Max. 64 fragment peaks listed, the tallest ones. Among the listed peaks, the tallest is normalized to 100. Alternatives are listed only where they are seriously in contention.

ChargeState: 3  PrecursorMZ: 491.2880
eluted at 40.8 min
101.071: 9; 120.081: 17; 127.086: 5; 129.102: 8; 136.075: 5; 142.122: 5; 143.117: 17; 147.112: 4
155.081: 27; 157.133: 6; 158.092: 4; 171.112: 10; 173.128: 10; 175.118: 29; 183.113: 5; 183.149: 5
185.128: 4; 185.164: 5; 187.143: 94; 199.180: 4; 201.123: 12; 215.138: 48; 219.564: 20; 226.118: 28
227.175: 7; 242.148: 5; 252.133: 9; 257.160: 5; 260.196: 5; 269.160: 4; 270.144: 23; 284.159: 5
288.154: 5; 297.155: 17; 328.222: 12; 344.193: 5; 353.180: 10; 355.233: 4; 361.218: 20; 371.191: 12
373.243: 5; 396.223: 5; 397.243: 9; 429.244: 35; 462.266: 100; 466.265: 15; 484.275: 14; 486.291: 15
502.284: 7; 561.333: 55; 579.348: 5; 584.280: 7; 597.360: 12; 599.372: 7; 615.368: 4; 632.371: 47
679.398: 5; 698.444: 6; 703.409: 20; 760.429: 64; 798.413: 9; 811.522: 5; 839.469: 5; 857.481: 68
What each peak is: [(127.086, "internal PG-CO"), (143.117, "internal AV-CO"), (155.081, "internal PG"), (158.092, "y(1)-NH3+"), (171.112, "internal AV"), (173.128, "internal LS-CO"), (175.118, "y(1)+"), (183.113, "internal LS-H2O"), (187.143, "a(2)+"), (199.180, "internal LL-CO"), (201.123, "internal LS"), (215.138, "b(2)+"), (226.118, "internal PGA"), (227.175, "internal LL"), (242.148, "internal AAV"), (257.160, "y(2)-NH3+"), (270.144, "internal LSS-H2O"), (288.154, "internal LSS"), (297.155, "internal PGAA"), (328.222, "b(3)+"), (344.193, "y(3)-NH3+"), (361.218, "y(3)+"), (396.223, "internal PGAAV"), (397.243, "b(4)-H2O+"), (429.244, "y(9)++"), (462.266, "y(4)+"), (484.275, "b(5)-H2O+"), (502.284, "b(5)+"), (561.333, "y(5)+"), (597.360, "b(6)-H2O+"), (615.368, "b(6)+"), (632.371, "y(6)+"), (703.409, "y(7)+"), (760.429, "y(8)+"), (839.469, "y(9)-H2O+"), (857.481, "y(9)+")]
Best hit: TLLSSIPGAAVTSVR
Probability: 99%
Other candidates: none found
Molecular formula: C64H114N18O21
Intensity explained: 79%

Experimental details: Sample conditions: organism: Homo sapiens; material: ancient dental calculus; protein fraction: insoluble (GuHCl). The protease here was trypsin.